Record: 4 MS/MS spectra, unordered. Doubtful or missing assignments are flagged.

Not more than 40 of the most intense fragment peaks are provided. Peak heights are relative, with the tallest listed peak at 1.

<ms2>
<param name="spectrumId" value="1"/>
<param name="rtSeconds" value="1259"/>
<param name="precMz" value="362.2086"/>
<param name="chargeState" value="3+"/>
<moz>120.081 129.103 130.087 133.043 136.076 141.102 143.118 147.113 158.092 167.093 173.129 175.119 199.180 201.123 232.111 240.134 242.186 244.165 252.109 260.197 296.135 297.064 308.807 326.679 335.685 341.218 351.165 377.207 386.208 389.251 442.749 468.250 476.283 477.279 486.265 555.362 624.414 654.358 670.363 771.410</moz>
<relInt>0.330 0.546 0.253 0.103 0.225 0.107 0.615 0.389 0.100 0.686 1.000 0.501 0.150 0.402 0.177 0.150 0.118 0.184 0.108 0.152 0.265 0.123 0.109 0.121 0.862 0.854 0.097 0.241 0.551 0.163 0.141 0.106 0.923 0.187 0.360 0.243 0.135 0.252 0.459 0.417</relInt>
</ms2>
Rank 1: ISLTH[Carbamidomethyl]SLTR
Confidence: high, 90%
Interpreted peaks: [(158.092, "y1-NH3"), (173.129, "a2"), (175.119, "y1"), (201.123, "b2"), (296.135, "internal TH[Carbamidomethyl]"), (326.679, "y5-H2O++"), (335.685, "y5++"), (377.207, "y6-H2O++"), (386.208, "y6++"), (389.251, "y3"), (442.749, "y7++"), (476.283, "y4"), (486.265, "y8++"), (670.363, "y5"), (771.410, "y6")]

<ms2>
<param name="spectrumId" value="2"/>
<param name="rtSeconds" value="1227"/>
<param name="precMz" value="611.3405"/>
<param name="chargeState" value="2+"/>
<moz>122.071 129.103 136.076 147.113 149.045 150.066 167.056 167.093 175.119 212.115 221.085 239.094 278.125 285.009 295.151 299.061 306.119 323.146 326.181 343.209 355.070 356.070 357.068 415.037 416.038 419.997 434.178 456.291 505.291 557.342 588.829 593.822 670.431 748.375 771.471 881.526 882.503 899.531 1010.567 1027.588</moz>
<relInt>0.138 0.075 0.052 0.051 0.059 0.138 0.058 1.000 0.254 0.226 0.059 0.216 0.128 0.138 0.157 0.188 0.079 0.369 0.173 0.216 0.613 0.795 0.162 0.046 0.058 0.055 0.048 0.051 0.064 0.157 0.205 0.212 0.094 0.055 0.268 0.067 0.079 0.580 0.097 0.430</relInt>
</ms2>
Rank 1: H[Carbamidomethyl]QQTITIPAR
Confidence: moderate, 65%
Other contenders: [Carbamidomethyl]-HQQTITIPAR, very low, 20%
The fragments leave the site open.
Interpreted peaks, taking the likeliest candidate: [(167.093, "a1"), (175.119, "y1"), (295.151, "a2"), (306.119, "b2-NH3"), (323.146, "b2"), (326.181, "y3-NH3"), (343.209, "y3"), (434.178, "b3-NH3"), (456.291, "y4"), (505.291, "y9-H2O++"), (557.342, "y5"), (670.431, "y6"), (748.375, "b6-H2O"), (771.471, "y7"), (881.526, "y8-H2O"), (882.503, "y8-NH3"), (899.531, "y8"), (1010.567, "y9-NH3"), (1027.588, "y9")]

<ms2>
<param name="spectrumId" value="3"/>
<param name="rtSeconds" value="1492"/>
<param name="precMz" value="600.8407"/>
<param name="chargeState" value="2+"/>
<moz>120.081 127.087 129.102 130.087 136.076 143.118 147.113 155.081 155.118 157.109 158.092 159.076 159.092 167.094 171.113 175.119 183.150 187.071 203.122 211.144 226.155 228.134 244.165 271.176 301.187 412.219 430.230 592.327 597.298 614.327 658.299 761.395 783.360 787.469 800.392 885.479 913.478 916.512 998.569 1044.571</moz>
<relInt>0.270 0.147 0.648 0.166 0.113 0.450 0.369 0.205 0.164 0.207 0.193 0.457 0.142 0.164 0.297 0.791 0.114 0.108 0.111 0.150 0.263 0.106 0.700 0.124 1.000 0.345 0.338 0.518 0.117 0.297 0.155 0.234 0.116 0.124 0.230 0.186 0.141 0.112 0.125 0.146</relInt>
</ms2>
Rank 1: RQESLE[Carbamidomethyl]LIR
Confidence: high, 90%
Interpreted peaks: [(157.109, "y1-H2O"), (158.092, "y1-NH3"), (175.119, "y1"), (271.176, "y2-NH3"), (592.327, "precursor-NH3++"), (597.298, "b5-NH3"), (614.327, "b5"), (783.360, "b6-NH3"), (787.469, "y6"), (800.392, "b6"), (885.479, "a7"), (913.478, "b7"), (916.512, "y7"), (1044.571, "y8")]

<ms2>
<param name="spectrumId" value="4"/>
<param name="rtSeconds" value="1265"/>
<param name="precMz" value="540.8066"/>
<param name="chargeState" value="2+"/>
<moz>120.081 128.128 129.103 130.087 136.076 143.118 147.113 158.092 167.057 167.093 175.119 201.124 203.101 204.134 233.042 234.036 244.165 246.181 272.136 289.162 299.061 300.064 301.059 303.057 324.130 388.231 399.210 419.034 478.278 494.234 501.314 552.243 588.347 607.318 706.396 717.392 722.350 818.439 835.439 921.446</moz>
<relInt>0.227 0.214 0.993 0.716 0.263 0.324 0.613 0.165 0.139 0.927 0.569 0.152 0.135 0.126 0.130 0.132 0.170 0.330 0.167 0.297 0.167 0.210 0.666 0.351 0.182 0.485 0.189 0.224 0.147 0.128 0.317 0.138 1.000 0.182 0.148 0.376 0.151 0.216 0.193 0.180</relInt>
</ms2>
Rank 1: IGLH[Carbamidomethyl]EVEVK
Confidence: moderate, 80%
Interpreted peaks: [(129.103, "y1-H2O"), (130.087, "y1-NH3"), (143.118, "a2"), (147.113, "y1"), (246.181, "y2"), (399.210, "y6++"), (478.278, "b4"), (494.234, "internal GLH[Carbamidomethyl]E"), (552.243, "internal H[Carbamidomethyl]EVE"), (607.318, "b5"), (706.396, "b6"), (835.439, "b7")]

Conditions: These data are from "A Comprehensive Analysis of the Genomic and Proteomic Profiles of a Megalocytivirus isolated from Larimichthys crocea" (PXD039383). Species of origin: Megalocytivirus sp. Sample details: strain: FD201807; material: supernatant of virus-infected cells; genome: OQ475017. Proteins were subjected to digestion with trypsin. Setup: Q Exactive HF, HCD.